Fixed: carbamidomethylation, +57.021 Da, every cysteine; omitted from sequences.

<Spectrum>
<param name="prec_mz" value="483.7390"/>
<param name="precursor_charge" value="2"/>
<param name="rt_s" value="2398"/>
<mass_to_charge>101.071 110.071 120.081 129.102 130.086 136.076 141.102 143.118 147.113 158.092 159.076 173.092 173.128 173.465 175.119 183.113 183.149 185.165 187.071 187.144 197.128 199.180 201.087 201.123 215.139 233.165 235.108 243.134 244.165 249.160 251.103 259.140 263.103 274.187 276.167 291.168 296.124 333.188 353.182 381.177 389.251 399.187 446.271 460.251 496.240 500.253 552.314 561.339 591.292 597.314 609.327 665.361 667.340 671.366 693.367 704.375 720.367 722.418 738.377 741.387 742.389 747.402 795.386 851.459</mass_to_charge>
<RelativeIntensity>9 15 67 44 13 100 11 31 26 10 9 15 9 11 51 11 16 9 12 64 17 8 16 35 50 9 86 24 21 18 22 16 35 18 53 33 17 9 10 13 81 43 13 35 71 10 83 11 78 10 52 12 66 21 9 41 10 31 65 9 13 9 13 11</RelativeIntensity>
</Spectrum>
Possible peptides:
1. DFIMGEVR | 70%
2. DFLMGEVR | 25%
The I/L forms fit the peaks equally well.
Fragment annotation (best match):
175.119 y1
274.187 y2
460.251 y4
591.292 y5
704.375 y6
263.103 b2
158.092 y1-NH3
235.108 a2
120.081 imm. F

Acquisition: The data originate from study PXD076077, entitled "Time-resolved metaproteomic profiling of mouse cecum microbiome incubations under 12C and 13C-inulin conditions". enzyme=trypsin. Measured on Orbitrap Fusion (HCD).